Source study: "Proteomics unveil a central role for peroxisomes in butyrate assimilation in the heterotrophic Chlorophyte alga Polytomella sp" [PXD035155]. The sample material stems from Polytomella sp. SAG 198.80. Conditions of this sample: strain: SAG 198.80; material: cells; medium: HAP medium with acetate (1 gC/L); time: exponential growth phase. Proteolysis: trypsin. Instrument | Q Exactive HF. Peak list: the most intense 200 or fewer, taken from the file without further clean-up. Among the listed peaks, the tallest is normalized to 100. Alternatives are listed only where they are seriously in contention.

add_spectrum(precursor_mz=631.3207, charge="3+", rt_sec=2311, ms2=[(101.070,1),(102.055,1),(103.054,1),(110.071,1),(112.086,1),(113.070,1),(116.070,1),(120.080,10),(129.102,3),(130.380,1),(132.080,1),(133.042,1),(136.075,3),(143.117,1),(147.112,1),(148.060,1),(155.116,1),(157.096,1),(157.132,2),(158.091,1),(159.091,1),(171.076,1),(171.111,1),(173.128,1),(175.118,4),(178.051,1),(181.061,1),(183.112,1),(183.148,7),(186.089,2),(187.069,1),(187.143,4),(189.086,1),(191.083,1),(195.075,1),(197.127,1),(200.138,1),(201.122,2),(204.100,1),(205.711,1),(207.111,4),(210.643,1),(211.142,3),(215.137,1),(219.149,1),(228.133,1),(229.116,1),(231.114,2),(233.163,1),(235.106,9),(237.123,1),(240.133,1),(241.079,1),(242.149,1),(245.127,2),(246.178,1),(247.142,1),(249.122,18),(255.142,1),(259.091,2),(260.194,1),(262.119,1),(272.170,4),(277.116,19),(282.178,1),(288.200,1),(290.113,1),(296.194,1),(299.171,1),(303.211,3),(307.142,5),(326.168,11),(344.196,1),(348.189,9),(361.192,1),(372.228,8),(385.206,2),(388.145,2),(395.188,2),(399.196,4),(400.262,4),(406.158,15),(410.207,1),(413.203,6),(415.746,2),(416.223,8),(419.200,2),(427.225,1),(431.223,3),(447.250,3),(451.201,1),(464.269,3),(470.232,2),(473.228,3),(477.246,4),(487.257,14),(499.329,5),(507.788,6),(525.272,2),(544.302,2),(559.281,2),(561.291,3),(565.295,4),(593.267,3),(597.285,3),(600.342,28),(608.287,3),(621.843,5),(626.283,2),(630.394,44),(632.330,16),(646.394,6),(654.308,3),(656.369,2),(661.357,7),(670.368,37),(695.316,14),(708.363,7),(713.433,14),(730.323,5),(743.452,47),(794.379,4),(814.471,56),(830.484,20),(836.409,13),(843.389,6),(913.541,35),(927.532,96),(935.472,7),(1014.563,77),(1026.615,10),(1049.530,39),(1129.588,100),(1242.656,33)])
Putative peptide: FEEFPLDSPSPFVKPR (confidence 0.99)
Modifications: none
Elemental formula: C90H130N20O25
Monoisotopic mass: 1890.9516 Da
Matched intensity: 57%
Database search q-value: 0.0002
Measured neutral mass: 1890.940 Da
Marked peaks:
| m/z | ion |
|---|---|
| 102.055 | imm. E |
| 112.086 | imm. R-NH3 |
| 120.080 | imm. F |
| 158.091 | y1-NH3+ |
| 175.118 | y1+ |
| 183.148 | int. PL-CO |
| 201.122 | int. LD-CO |
| 211.142 | int. PL |
| 219.149 | int. FV-CO |
| 229.116 | int. LD |
| 241.079 | int. EE-H2O |
| 245.127 | int. FP |
| 247.142 | int. FV |
| 249.122 | a2+ |
| 255.142 | y2-NH3+ |
| 259.091 | int. EE |
| 272.170 | y2+ |
| 277.116 | b2+ |
| 326.168 | int. PLD |
| 344.196 | int. PFV |
| 372.228 | y6++ |
| 388.145 | b3-H2O+ |
| 400.262 | y3+ |
| 406.158 | b3+ |
| 413.203 | int. PLDS |
| 415.746 | y7++ |
| 431.223 | int. SPFV |
| 464.269 | y8++ |
| 499.329 | y4+ |
| 507.788 | y9++ |
| 565.295 | y10++ |
| 597.285 | int. PLDSPS |
| 621.843 | y11++ |
| 646.394 | y5+ |
| 656.369 | int. PSPFVK |
| 661.357 | y12-H2O++ |
| 670.368 | y12++ |
| 743.452 | y6+ |
| 830.484 | y7+ |
| 927.532 | y8+ |
| 1014.563 | y9+ |
| 1129.588 | y10+ |
| 1242.656 | y11+ |